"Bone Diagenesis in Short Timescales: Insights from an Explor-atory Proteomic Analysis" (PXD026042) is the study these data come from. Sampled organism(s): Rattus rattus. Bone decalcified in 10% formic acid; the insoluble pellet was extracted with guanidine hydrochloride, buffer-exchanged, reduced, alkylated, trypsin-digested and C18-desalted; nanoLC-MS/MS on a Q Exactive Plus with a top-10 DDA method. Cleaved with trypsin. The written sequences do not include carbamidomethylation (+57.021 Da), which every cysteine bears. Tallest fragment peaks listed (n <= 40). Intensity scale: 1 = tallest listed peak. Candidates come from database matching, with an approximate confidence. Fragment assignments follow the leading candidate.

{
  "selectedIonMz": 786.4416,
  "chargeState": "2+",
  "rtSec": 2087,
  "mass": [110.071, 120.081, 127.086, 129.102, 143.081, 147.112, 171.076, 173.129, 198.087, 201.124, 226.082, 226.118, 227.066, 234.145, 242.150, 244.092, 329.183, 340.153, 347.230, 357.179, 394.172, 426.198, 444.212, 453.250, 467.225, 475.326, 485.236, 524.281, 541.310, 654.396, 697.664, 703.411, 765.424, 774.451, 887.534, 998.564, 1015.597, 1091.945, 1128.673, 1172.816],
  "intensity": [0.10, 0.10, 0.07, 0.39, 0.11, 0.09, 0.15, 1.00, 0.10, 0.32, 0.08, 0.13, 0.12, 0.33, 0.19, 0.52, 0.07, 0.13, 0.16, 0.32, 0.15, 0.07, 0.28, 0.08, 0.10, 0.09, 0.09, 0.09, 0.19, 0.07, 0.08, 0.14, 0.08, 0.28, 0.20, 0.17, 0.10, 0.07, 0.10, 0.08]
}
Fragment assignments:
y(1) 147.112
y(2) 234.145
y(3) 347.230
y(4) 475.326
y(6) 703.411
y(7) 774.451
y(8) 887.534
y(9) 1015.597
y(10) 1128.673
b(2) 201.124
b(3) 329.183
b(4) 444.212
y(1)-H2O 129.102
y(9)-NH3 998.564
b(4)-H2O 426.198
a(2) 173.129
int. LQ 242.150
int. QD 244.092
int. LQD 357.179
int. QDLQ 485.236
Peptide call: SLQDLQLANNKISK - high, 99%
Chemical formula: C67H118N20O23 | Calculated mass: 1570.8679 Da | Mass error: +0.5 ppm | Explained intensity: 70% | Cleavages seen: 11 of 13 | Order not shown by the fragments: S1-L2